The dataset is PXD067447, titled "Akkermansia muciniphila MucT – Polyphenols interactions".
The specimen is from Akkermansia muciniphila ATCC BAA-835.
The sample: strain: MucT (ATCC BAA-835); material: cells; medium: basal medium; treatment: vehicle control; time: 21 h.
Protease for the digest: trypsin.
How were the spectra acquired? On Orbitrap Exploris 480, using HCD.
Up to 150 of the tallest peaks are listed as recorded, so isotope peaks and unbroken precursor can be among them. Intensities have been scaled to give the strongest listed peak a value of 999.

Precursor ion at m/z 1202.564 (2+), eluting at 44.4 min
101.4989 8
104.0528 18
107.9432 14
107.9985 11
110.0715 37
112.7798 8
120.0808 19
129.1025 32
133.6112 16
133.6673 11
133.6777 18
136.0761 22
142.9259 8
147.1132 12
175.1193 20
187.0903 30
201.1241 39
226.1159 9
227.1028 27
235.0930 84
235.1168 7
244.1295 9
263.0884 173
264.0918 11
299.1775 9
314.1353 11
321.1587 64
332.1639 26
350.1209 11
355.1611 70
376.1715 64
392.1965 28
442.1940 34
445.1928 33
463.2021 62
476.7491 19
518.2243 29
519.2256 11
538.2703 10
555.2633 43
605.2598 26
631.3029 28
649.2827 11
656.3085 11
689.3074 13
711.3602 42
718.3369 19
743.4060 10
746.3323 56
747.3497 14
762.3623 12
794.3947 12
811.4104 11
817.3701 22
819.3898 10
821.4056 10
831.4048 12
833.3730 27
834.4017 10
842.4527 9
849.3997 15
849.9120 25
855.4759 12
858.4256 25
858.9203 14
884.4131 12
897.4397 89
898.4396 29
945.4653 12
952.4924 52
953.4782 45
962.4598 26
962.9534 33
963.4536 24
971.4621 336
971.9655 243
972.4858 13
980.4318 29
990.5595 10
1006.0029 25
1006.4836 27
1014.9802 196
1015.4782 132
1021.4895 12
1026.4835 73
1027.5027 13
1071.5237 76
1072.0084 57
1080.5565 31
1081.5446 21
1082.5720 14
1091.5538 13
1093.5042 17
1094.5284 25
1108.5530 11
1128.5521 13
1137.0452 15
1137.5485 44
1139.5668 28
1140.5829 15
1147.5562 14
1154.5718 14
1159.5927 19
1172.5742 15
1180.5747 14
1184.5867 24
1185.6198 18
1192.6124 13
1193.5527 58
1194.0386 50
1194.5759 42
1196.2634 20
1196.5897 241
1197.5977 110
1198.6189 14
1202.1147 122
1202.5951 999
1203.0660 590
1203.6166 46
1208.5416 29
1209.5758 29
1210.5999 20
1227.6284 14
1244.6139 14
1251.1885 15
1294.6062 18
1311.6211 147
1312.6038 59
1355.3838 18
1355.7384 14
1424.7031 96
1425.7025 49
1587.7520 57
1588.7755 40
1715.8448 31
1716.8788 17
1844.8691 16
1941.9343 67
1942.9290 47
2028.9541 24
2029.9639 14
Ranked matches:
- MMISPEQYIDGLEWRYAC(+71.04)K, probable
Modifications: propionamide on C18
Monoisotopic mass: 2403.1061 Da
Share of listed intensity explained: 53%
Backbone bonds with an ion: 18 of 18
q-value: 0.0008
Observed mass: 2403.113 Da
Residues whose order the peaks leave open: none
Peaks accounted for: M immonium at 104.0528, y1-H2O at 129.1025, Y immonium at 136.0761, y1 at 147.1132, int IS at 201.1241, int PE at 227.1028, a2 at 235.0930, b2 at 263.0884, b2 iso1 at 264.0918, int SPE at 314.1353, y2 at 321.1587, int MIS at 332.1639, int PEQ at 355.1611, b3 at 376.1715, y3 at 392.1965, int SPEQ at 442.1940, b4-H2O at 445.1928, b4 at 463.2021, int PEQY at 518.2243, int PEQY iso1 at 519.2256, y4 at 555.2633, y10(2+) at 656.3085, b6 at 689.3074, y5 at 711.3602, int PEQYID at 746.3323, y12(2+) at 794.3947, b7 at 817.3701, y13-H2O(2+) at 849.3997, y13-NH3(2+) at 849.9120, y13(2+) at 858.4256, y13(2+) iso1 at 858.9203, y6 at 897.4397, y6 iso1 at 898.4396, y15-H2O(2+) at 962.4598, y15-NH3(2+) at 962.9534, y15-NH3(2+) iso1 at 963.4536, y15(2+) at 971.4621, y15(2+) iso1 at 971.9655, b8 at 980.4318, y16-NH3(2+) at 1006.4836, y16(2+) at 1014.9802, y16(2+) iso1 at 1015.4782, y7 at 1026.4835, y17(2+) at 1071.5237, b9 at 1093.5042, y18(2+) at 1137.0452, y8 at 1139.5668, precursor-H2O(2+) at 1193.5527, precursor-NH3(2+) at 1194.0386, y9 at 1196.5897, y9 iso1 at 1197.5977, b10 at 1208.5416, y10-NH3 at 1294.6062, y10 at 1311.6211, y11 at 1424.7031, y11 iso1 at 1425.7025, y12 at 1587.7520, y13 at 1715.8448, y14 at 1844.8691, y15 at 1941.9343, y15 iso1 at 1942.9290, y16 at 2028.9541, y16 iso1 at 2029.9639